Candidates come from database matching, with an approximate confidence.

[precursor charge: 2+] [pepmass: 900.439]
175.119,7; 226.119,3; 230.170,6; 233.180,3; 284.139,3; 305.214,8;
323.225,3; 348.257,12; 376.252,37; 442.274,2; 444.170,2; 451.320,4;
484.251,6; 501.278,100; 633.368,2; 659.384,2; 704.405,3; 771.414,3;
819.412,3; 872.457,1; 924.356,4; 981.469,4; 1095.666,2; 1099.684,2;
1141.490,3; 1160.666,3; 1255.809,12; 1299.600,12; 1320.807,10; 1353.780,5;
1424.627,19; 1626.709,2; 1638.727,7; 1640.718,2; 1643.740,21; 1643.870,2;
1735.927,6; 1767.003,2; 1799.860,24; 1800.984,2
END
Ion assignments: 175.119 = y1 +R, 501.278 = y4 +PQT, 981.469 = y8, 1141.490 = y9 +C[+57.0215], 1424.627 = y11 +PW, 376.252 = b1 +[+304.2071]-A, 659.384 = b3 +PW, 819.412 = b4 +C[+57.0215], 1299.600 = b8, 484.251 = y4-NH3, 348.257 = a1, 1799.860 = prec, 226.119 = internal-PQ, 284.139 = internal-PW, 444.170 = internal-PWC[+57.0215], 305.214 = whole tag
Interpretation: [+304.2071]-APWC[+57.0215]YTTDPQTR [fairly confident, 90%]
PTMs: a TMTpro tag on the N-terminus and carbamidomethylation on C4; Chemical formula: C73[13C]7H119N19[15N]2O24S; Bonds covered: 5 of 11; Species: Python bivittatus

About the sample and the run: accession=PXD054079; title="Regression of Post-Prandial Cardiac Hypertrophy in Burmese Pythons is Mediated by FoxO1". In terms of species, the sample is from Python bivittatus. Sample conditions: material: heart ventricle tissue; mixed: pooled feeding timepoints (TMT multiplex). The proteins had been digested by trypsin. Mass spectrometer: Q Exactive HF-X. Processing: isotope clusters collapsed and converted to charge 1; other peaks left as measured.